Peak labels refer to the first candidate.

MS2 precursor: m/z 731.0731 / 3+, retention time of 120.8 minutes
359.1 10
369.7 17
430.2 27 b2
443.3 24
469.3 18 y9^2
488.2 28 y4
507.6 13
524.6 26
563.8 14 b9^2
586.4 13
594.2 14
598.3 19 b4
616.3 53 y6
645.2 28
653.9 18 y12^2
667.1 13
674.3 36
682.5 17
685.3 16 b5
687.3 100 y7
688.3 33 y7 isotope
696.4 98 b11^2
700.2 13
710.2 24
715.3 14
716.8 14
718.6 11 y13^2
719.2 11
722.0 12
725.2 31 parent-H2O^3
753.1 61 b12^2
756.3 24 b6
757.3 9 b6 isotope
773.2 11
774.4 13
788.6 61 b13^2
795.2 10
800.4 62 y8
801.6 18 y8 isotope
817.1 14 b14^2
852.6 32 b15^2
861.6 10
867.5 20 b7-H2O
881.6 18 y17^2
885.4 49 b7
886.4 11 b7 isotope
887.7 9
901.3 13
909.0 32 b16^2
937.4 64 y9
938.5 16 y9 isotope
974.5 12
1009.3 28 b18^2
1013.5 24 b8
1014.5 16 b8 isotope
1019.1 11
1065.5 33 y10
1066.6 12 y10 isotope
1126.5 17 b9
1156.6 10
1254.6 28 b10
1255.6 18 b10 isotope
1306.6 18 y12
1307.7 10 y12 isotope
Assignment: [TMT6plex]-SIPASAEQIQHLAGAIAER
Certainty: very strong, 99%
PTMs: a TMT 6/10/11-plex tag on the N-terminus | Chemical formula: C92[13C]4H160N27[15N]O30 | Theoretical neutral mass: 2190.1960 Da | Bond coverage: 15 of 18 | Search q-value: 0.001 | Protein: Laminin subunit beta-2 (LAMB2, P55268) | Protein's organism: Homo sapiens | Observed mass: 2190.197 Da | Order taken from the database: S1-I2, P3-A4, A17-E18

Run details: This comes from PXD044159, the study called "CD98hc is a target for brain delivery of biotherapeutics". The origin of the sample is Homo sapiens. The study engineers an Fc-based transport vehicle binding CD98hc (SLC3A2) to carry antibodies across the blood-brain barrier, and characterises its kinetics and biodistribution in knock-in mice and cynomolgus monkeys. These runs are TMT-multiplexed proteomics of isolated brain vessels (capillaries), likely used to profile membrane transporter targets such as CD98hc at the blood-brain barrier. The runs are two TMT sets, each split into 8 high-pH fractions. The digestion used trypsin. Data were collected with CID fragmentation on Orbitrap Fusion. Fragment m/z values are accurate only to about 0.5.